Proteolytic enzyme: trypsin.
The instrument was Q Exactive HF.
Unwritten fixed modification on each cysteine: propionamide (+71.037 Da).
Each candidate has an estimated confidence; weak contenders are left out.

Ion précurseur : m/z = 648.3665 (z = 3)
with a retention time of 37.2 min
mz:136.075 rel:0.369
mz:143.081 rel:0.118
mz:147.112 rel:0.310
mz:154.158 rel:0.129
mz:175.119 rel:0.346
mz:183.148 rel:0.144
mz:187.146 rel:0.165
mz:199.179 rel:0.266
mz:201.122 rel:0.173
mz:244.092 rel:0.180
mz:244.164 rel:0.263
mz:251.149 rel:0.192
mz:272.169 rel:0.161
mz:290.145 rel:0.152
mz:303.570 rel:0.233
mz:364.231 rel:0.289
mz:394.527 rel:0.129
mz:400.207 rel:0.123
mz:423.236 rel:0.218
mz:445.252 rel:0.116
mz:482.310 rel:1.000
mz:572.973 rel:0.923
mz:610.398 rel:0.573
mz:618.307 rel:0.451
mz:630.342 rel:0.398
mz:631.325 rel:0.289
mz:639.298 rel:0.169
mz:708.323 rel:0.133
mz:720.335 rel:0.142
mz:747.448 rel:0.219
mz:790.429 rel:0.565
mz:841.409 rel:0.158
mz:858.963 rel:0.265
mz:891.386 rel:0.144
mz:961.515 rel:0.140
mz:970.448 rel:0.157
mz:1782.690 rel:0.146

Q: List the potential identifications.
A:
- ILHGEQYLELHKPIPR: near certain

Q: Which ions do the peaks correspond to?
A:
y(1) 175.119
y(2) 272.169
y(4) 482.310
y(5) 610.398
y(6) 747.448
y(13)^2+ 790.429
y(14)^2+ 858.963
y(14)^3+ 572.973
b(3) 364.231
b(7) 841.409
a(2) 199.179
internal-LH 251.149
Y immonium 136.075